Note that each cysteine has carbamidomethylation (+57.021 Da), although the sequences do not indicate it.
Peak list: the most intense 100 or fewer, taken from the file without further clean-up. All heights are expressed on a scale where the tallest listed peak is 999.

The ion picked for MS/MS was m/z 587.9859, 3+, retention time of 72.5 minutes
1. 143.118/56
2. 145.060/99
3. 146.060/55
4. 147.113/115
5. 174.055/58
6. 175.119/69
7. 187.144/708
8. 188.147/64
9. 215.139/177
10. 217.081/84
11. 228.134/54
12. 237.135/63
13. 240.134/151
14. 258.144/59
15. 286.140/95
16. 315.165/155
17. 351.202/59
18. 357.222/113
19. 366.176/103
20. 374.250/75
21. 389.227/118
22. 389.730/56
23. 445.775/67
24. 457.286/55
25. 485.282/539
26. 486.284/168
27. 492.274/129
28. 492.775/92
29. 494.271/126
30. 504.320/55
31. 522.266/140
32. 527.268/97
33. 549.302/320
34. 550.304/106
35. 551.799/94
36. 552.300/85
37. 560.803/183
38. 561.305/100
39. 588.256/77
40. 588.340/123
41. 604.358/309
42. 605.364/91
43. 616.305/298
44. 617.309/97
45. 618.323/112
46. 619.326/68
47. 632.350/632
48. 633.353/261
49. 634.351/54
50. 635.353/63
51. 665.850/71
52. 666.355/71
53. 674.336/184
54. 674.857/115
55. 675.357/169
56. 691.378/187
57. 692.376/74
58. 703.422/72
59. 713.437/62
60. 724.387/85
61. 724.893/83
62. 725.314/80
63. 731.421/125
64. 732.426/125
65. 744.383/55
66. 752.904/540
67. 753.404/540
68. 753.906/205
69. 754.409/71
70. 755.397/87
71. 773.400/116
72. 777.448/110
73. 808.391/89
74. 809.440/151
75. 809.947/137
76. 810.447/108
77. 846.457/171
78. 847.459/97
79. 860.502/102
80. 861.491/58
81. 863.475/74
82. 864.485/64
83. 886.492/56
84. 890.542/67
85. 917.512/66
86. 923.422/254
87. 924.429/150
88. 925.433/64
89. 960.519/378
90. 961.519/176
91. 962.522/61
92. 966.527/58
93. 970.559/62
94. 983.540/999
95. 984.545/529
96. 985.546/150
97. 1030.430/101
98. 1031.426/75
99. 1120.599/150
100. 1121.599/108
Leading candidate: (+43.01)-TLGVEVHPLVFHTNR
Reliability: 0.99
Alternatives: none close
Mods: carbamylation on the N-terminus
Bonds covered: 11 of 14
Source protein: GTP-binding nuclear protein Ran (RAN, P62826)
Species: Homo sapiens
Precursor neutral mass: 1760.936 Da
Peak labels: 145.060 -> b(1) | 175.119 -> y(1) | 240.134 -> b(2)-H2O | 258.144 -> b(2) | 286.140 -> int GVE | 315.165 -> b(3) | 366.176 -> int EVH | 492.274 -> y(8)++ | 492.775 -> y(8)++ isotope | 527.268 -> y(4) | 551.799 -> y(9)-H2O++ | 552.300 -> y(9)-H2O++ isotope | 560.803 -> y(9)++ | 561.305 -> y(9)++ isotope | 665.850 -> y(11)-H2O++ | 666.355 -> y(11)-H2O++ isotope | 674.336 -> y(5) | 674.857 -> y(11)++ | 675.357 -> y(11)++ isotope | 724.387 -> y(12)++ | 724.893 -> y(12)++ isotope | 744.383 -> y(13)-NH3++ | 752.904 -> y(13)++ | 753.404 -> y(13)++ isotope | 753.906 -> y(13)++ 2nd isotope | 754.409 -> y(13)++ 3rd isotope | 755.397 -> y(6)-H2O | 773.400 -> y(6) | 809.440 -> y(14)++ | 809.947 -> y(14)++ isotope | 810.447 -> y(14)++ 2nd isotope | 886.492 -> y(7) | 983.540 -> y(8) | 984.545 -> y(8) isotope | 985.546 -> y(8) 2nd isotope | 1120.599 -> y(9) | 1121.599 -> y(9) isotope

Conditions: Source organism: Homo sapiens. The sample: strain: NB4; material: cells; medium: RPMI-1640; method: label-free nanoLC-MS/MS, Q Exactive, Top10 HCD. The method of fragmentation was HCD.